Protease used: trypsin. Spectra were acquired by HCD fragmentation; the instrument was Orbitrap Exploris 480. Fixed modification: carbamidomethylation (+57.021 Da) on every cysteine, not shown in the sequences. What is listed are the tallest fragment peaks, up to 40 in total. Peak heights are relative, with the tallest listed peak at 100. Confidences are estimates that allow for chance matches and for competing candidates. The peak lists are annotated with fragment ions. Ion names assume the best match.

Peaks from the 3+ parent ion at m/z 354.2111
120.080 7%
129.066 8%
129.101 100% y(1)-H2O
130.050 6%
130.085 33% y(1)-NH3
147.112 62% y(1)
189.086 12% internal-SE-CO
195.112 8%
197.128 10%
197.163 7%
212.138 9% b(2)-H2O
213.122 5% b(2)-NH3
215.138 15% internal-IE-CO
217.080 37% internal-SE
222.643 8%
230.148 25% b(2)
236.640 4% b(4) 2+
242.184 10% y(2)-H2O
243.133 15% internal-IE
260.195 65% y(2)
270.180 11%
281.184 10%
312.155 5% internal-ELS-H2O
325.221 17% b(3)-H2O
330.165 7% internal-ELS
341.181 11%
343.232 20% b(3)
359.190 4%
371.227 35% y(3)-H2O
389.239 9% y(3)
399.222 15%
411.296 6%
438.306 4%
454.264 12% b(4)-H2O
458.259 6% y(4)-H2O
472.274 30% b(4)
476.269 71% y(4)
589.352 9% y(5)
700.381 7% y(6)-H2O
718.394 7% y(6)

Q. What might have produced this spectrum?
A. TKIELSELK (99%)

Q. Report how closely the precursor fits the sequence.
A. Referenced to the computed m/z of 354.2131, the error is -5.7 ppm.

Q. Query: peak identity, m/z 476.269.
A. m/z 476.269 is y(4): the last 4 residues (SELK), charge 1+.

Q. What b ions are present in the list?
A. b2, b3 and b4.